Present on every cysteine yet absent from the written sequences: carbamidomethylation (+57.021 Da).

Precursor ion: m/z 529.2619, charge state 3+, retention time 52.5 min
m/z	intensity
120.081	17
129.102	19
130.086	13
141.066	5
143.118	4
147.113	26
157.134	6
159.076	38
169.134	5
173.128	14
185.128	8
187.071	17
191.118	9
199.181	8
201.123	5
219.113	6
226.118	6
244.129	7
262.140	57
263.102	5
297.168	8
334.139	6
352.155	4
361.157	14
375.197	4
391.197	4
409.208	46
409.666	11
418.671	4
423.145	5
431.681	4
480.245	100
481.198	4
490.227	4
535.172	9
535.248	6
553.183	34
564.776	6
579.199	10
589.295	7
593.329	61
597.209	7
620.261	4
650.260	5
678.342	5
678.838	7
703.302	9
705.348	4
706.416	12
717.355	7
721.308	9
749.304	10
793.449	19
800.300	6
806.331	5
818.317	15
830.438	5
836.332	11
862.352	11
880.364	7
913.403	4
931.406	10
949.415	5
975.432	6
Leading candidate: DATGIDPVSLIAFDK + an aluminium ion in place of three protons (+23.958 Da) (site open) (confidence 90%)
Peak labels:
120.081	17	Imm-F
129.102	19	y(1)-H2O
130.086	13	y(1)-NH3
141.066	5	?
143.118	4	?
147.113	26	y(1)
157.134	6	int. IA-CO
159.076	38	a(2)
169.134	5	?
173.128	14	int. SL-CO
185.128	8	int. IA
187.071	17	b(2)
191.118	9	int. AF-CO
199.181	8	?
201.123	5	int. SL
219.113	6	int. AF
226.118	6	?
244.129	7	y(2)-H2O
262.140	57	y(2)
263.102	5	int. FD
297.168	8	y(5)++
334.139	6	int. AFD
352.155	4	?
361.157	14	?
375.197	4	?
391.197	4	y(3)-H2O
409.208	46	y(3)
409.666	11	?
418.671	4	?
423.145	5	int. D(+23.96)PVS
431.681	4	?
480.245	100	y(4)
481.198	4	?
490.227	4	?
535.172	9	?
535.248	6	?
553.183	34	?
564.776	6	y(10)++
579.199	10	b(6)-H2O
589.295	7	?
593.329	61	y(5)
597.209	7	b(6)
620.261	4	?
650.260	5	?
678.342	5	?
678.838	7	?
703.302	9	?
705.348	4	?
706.416	12	y(6)
717.355	7	?
721.308	9	?
749.304	10	?
793.449	19	y(7)
800.300	6	?
806.331	5	?
818.317	15	?
830.438	5	?
836.332	11	?
862.352	11	b(9)-H2O
880.364	7	b(9)
913.403	4	?
931.406	10	?
949.415	5	?
975.432	6	b(10)-H2O

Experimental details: Sample conditions: method: data-dependent acquisition. For digestion, trypsin was used. For these spectra the fragmentation method was HCD.